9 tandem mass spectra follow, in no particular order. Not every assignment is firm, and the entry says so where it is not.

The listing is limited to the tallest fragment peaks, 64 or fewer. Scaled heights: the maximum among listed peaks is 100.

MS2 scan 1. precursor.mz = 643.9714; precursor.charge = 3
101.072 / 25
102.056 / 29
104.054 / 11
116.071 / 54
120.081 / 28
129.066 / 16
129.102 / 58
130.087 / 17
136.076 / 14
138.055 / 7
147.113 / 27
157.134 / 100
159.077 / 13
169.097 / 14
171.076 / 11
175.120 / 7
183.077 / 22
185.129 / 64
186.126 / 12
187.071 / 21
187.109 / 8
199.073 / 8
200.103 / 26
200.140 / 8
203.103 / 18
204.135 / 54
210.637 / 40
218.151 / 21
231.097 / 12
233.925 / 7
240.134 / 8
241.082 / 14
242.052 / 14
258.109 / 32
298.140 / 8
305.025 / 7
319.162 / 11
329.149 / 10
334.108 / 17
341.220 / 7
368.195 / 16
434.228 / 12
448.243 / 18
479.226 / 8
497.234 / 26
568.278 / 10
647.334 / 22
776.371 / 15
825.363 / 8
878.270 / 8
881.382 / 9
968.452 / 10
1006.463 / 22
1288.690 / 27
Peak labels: y(1)-H2O = 129.102 | imm(E) = 102.056 | y(1) = 147.113 | b(2) = 200.103 | b(5) = 497.234 | a(1) = 101.072 | b(2)-NH3 = 183.077 | y(9) = 1006.463 | y(6) = 647.334 | y(2) = 218.151 | y(4) = 448.243 | y(1)-NH3 = 130.087 | int PAAQ = 368.195 | y(7) = 776.371 | b(6) = 568.278 | b(3) = 329.149 | int PAA = 240.134 | b(8) = 825.363 | y(2)-H2O = 200.140 | int AEP = 298.140 | b(5)-H2O = 479.226
Sequences that fit:
- QAEPAAQEVSE[Methyl]EAQSE[Methyl]AK - 80%
- QAEPAAQEVSEE[Methyl]AQSE[Methyl]AK - 5%
The peaks do not settle the modification site.
Protein's organism: Bacillus subtilis
Neutral mass: 1928.892 Da

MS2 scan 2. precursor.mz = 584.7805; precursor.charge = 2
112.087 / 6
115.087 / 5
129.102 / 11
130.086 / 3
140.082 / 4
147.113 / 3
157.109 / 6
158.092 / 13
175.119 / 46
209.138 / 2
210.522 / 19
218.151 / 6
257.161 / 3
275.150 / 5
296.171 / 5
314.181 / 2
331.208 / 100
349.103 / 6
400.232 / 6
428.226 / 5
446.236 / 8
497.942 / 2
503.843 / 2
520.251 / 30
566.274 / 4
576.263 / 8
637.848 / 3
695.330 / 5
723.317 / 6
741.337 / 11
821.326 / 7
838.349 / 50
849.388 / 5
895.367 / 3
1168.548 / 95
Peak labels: y(3) = 331.208 | precursor = 1168.548 | b(6) = 838.349 | y(1) = 175.119 | y(1)-NH3 = 158.092 | y(4) = 446.236 | precursor-NH3++ = 576.263 | b(6)-NH3 = 821.326 | b(5) = 723.317 | imm(R-NH3) = 112.087 | y(1)-H2O = 157.109 | a(5) = 695.330 | y(7) = 849.388 | y(4)-H2O = 428.226 | b(7) = 895.367 | y(2)-NH3 = 257.161 | y(3)-NH3 = 314.181
Sequences that fit:
- RYTC[+71.0371]QN[+0.9840]GVR - 90%
Protein's organism: Bacillus subtilis
Neutral mass: 1167.546 Da

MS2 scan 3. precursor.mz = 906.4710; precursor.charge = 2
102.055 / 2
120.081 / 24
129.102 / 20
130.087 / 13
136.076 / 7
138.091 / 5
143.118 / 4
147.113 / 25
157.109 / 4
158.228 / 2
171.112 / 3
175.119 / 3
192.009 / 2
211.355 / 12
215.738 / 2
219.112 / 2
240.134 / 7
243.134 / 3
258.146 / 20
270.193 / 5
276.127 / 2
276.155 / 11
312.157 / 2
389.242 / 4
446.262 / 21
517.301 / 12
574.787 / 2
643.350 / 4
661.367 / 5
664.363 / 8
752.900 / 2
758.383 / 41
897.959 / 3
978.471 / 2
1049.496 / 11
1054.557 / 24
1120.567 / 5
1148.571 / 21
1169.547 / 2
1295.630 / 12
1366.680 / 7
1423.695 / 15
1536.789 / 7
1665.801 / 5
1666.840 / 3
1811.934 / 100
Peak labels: precursor = 1811.934 | b(6) = 758.383 | y(1) = 147.113 | imm(F) = 120.081 | y(10) = 1054.557 | y(4) = 446.262 | b(10) = 1148.571 | y(1)-H2O = 129.102 | y(2)-H2O = 258.146 | b(13) = 1423.695 | y(1)-NH3 = 130.087 | y(5) = 517.301 | b(11) = 1295.630 | y(2) = 276.155 | b(9) = 1049.496 | y(6) = 664.363 | b(12) = 1366.680 | imm(Y) = 136.076 | b(14) = 1536.789 | b(15) = 1665.801 | b(2) = 270.193 | int AV-CO = 143.118 | b(5) = 643.350 | y(3) = 389.242 | int LE = 243.134 | precursor-NH3++ = 897.959 | int AV = 171.112 | b(8) = 978.471 | b(10)++ = 574.787 | int FA = 219.112 | imm(E) = 102.055
Sequences that fit:
- RLPFEN[Deamidated]GYAVFAGLEK - 99%
Precursor mass error: +1.1 ppm
Protein's organism: Bacillus subtilis
Neutral mass: 1810.927 Da
Stretches of unproven order: R1-L2, P3-E5, G7-Y8

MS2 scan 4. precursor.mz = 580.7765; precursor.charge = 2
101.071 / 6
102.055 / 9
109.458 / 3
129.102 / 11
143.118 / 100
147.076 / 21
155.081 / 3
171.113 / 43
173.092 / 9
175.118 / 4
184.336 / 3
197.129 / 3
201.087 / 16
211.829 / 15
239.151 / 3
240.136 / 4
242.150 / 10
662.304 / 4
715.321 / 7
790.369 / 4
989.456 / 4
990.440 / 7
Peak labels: a(2) = 143.118 | b(2) = 171.113 | y(2) = 147.076 | int AE = 201.087 | b(3) = 242.150 | int AE-CO = 173.092 | imm(E) = 102.055 | y(9) = 990.440 | imm(Q) = 101.071 | y(6) = 662.304 | y(7) = 790.369
Sequences that fit:
- AVAEQKEEQ[Deamidated]GA - 90%
- AVAEQ[Deamidated]KEEQGA - 5%
The peaks do not settle the modification site.
Precursor mass error: +2.4 ppm
Protein's organism: Bacillus subtilis
Neutral mass: 1159.538 Da
Stretches of unproven order: A1-V2, K6-Q9, G10-A11

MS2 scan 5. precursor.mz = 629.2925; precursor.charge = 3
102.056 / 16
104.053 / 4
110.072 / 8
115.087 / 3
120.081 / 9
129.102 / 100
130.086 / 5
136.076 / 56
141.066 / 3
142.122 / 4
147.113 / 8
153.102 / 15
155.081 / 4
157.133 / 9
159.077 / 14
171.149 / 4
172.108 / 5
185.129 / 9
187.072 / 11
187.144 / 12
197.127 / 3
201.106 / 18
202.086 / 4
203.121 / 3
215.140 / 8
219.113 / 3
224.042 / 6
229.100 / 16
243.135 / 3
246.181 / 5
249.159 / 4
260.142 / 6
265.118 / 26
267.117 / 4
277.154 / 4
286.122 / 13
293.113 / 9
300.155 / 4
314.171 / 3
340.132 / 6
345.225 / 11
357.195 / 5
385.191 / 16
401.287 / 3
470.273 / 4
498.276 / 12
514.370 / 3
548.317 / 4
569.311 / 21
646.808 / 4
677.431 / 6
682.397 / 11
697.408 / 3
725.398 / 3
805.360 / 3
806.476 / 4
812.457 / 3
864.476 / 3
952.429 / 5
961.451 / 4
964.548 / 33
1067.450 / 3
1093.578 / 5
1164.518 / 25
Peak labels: no assignments
Sequences that fit: no reliable match
Neutral mass: 1884.856 Da

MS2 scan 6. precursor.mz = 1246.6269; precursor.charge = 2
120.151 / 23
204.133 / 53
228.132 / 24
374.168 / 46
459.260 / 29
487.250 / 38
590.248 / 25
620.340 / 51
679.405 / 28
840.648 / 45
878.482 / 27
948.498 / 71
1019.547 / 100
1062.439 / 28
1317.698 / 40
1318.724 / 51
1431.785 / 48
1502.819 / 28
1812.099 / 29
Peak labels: y(11) = 1019.547 | y(2) = 204.133 | y(6) = 620.340 | y(15) = 1431.785 | b(4) = 374.168 | b(5) = 487.250 | y(16) = 1502.819 | int NI = 228.132
Sequences that fit:
- ATSNIC[+71.0371]SNQALN[+0.9840]ALAASVAMTALGK - 40%
- ATSNIC[+71.0371]SN[+0.9840]QALNALAASVAMTALGK - 15%
- ATSNIC[+71.0371]SNQ[+0.9840]ALNALAASVAMTALGK - 5%
The peaks do not settle the modification site.
Neutral mass: 2491.239 Da

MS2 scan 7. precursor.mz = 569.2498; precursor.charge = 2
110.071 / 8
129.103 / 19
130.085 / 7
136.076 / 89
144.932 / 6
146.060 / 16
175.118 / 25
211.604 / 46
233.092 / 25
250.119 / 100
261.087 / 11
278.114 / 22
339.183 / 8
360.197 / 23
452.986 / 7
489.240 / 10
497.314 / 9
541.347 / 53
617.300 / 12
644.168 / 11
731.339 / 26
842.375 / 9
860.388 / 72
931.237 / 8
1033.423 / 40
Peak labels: a(2) = 250.119 | imm(Y) = 136.076 | y(7) = 860.388 | y(6) = 731.339 | y(1) = 175.118 | y(3) = 360.197 | b(2) = 278.114 | y(5) = 617.300 | b(2)-NH3 = 261.087 | y(4) = 489.240 | y(7)-H2O = 842.375
Sequences that fit:
- NYENQQ[Deamidated]GQR - 90%
Precursor mass error: +0.3 ppm
Protein's organism: Bacillus subtilis
Neutral mass: 1136.485 Da
Stretches of unproven order: N1-Y2, G7-Q8

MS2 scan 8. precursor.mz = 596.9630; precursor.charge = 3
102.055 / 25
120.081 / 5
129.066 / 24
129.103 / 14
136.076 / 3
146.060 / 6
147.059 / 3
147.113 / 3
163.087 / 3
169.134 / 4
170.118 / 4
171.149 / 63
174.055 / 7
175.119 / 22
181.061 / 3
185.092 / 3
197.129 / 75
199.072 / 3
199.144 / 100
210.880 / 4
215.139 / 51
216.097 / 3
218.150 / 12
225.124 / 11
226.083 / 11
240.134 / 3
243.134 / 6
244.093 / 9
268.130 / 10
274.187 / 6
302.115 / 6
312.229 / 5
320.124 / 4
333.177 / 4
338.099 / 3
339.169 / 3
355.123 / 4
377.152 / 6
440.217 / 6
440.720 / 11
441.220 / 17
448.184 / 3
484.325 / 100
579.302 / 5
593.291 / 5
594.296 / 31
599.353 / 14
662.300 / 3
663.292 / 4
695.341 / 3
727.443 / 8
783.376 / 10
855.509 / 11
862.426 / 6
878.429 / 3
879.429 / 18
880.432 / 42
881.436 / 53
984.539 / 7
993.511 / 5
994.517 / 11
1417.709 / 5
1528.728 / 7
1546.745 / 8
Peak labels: y(4) = 484.325 | a(2) = 215.139 | a(1) = 102.055 | y(1) = 175.119 | y(5) = 599.353 | b(2)-H2O = 225.124 | y(7) = 855.509 | y(12) = 1546.745 | y(6) = 727.443 | y(12)-H2O = 1528.728 | y(8) = 984.539 | y(2) = 274.187 | b(2) = 243.134 | y(11) = 1417.709 | y(9)-NH3++ = 579.302 | int W[Trp->Kynurenin]EQ = 448.184
Sequences that fit:
- EIENEW[Trp->Kynurenin]EQKDPLVR - 85%
Precursor mass error: -1.0 ppm
Protein's organism: Bacillus subtilis
Neutral mass: 1787.867 Da
Stretches of unproven order: E1-I2, N4-W6, P11-L12

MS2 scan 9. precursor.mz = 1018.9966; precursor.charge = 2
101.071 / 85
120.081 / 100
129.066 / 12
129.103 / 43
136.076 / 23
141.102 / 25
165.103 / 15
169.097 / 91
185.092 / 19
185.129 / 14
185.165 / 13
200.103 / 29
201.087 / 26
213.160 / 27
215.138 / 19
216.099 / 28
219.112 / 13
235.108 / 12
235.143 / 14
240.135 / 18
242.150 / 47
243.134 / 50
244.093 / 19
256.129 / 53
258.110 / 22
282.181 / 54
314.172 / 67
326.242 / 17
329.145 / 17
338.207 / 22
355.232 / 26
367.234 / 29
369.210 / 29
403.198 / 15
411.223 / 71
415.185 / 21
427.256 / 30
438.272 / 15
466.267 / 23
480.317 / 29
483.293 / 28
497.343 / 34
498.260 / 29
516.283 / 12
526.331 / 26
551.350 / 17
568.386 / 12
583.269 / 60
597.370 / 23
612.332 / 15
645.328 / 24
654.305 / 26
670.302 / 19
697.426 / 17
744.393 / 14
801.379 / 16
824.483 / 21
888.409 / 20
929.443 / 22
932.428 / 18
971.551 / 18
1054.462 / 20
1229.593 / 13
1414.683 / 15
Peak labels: imm(F) = 120.081 | b(2) = 169.097 | imm(Q) = 101.071 | b(4) = 411.223 | int ALE = 314.172 | b(6) = 583.269 | b(3) = 282.181 | b(7) = 654.305 | a(2) = 141.102 | imm(Y) = 136.076 | b(9) = 929.443 | int LEGD = 415.185 | int GDA = 244.093 | int AQE = 329.145 | b(8) = 801.379
Sequences that fit:
- PALEGDAFQSQYVAQEKR - 30%
Neutral mass: 2035.979 Da

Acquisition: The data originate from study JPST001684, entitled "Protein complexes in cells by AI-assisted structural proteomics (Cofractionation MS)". Material from Bacillus subtilis subsp. subtilis str. 168 was analysed. Proteins were cut into peptides with trypsin. Recorded on Q Exactive.